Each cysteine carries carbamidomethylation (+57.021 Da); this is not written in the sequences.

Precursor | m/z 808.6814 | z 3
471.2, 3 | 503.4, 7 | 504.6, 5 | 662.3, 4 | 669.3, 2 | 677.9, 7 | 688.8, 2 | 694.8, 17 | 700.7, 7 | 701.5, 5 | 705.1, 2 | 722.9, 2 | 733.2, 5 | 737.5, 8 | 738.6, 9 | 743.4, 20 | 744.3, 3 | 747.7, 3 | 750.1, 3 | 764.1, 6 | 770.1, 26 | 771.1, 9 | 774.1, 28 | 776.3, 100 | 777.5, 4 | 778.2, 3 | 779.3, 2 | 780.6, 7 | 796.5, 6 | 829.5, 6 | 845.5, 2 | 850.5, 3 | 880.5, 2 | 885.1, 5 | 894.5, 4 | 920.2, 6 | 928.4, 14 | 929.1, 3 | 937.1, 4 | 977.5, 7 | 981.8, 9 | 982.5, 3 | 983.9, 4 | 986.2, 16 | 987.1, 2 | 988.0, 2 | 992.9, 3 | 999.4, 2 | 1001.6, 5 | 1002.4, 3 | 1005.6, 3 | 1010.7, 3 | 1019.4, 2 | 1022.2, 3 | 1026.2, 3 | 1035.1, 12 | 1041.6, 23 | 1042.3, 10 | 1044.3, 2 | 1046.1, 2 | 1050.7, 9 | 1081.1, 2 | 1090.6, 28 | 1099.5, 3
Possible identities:
1. LLEDS[Phospho]ES[Phospho]GEEAVGSNGSSLQKK | 0.60
2. LLEDS[Phospho]ESGEEAVGS[Phospho]NGSSLQKK | 0.10
3. LLEDS[Phospho]ESGEEAVGSNGSS[Phospho]LQKK | 0.05
4. LLEDS[Phospho]ESGEEAVGSNGS[Phospho]SLQKK | 0.05
5. something else | 0.20
Too few site-determining ions to place the modification firmly.
Neutral mass: 2423.022 Da
Peaks accounted for (best match): 776.3 is parent-H3PO4(3+) | 1090.6 is b21-H3PO4(2+) or y20-H2O(2+) | 986.2 is y19-H3PO4(2+) | 928.4 is y18-H3PO4(2+) | 1035.1 is y19(2+) | 738.6 is b13(2+) or y21-H3PO4(3+) | 1050.7 is y20-H3PO4(2+) | 1005.6 is y10 | 471.2 is b4 | 669.3 is b6-H3PO4

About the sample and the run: The sample material stems from Mus musculus. Sample conditions: run type: fraction series; material: testis; extract: phosphopeptides, SCX-IMAC enrichment; fraction: 6. Digestion: trypsin. MS instrument: LTQ Orbitrap | fragmentation: CID. MS2 resolution: low (0.5 m/z tolerance).